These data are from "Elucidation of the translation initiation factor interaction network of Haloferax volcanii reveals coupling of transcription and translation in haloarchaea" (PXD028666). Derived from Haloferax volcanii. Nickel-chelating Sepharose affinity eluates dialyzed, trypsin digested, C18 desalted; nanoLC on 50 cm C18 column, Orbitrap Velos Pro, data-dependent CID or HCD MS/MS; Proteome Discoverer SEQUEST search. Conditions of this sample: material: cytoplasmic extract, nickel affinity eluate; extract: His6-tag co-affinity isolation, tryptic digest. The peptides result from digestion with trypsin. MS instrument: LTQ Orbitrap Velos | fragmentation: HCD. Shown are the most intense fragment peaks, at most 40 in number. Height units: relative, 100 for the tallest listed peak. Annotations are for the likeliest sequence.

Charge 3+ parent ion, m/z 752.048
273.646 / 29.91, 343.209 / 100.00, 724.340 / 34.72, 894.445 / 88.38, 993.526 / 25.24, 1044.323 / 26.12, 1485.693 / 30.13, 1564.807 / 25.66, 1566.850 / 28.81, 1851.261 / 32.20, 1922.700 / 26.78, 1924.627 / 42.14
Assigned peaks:
- 343.209: y3
- 894.445: y8
- 724.340: y6
- 993.526: y9
Best match: KSEDKDTISGTVVGIEHDPAR, low
Neutral mass: 2253.122 Da